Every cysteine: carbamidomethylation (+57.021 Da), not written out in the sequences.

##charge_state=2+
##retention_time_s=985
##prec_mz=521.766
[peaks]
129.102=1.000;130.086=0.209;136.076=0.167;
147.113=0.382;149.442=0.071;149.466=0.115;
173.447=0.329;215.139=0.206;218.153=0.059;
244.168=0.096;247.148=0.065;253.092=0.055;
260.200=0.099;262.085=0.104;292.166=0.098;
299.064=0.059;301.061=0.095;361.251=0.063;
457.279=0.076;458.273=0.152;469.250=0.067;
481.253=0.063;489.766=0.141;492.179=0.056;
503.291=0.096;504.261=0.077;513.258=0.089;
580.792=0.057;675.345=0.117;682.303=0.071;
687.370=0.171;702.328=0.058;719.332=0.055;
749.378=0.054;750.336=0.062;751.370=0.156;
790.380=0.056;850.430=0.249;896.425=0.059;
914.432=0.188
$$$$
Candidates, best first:
* KYNM[+15.9949]ETIK: 99%
Chemical formula: C45H75N11O15S
Calculated mass: 1041.5165 Da
Bonds covered: 5 of 7
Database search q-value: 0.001
Assigned peaks:
y1-H2O 129.102
y1-NH3 130.086
immonium Y 136.076
y1 147.113
y2 260.200
b2 292.166
y3 361.251
precursor-CH4SO++ 489.766
int(NM[+15.9949]ET) 492.179
precursor-NH3++ 513.258
b5 682.303
y6-CH4SO 687.370
y6 751.370
y7-CH4SO 850.430
b7 896.425
y7 914.432

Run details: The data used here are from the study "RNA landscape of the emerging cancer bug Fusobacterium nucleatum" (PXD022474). Sampled organism(s): Fusobacterium nucleatum subsp. nucleatum ATCC 23726. Experimental condition: strain: ATCC 23726. Digestion was done with trypsin. Tandem mass spectra were obtained on Orbitrap Fusion by means of HCD fragmentation.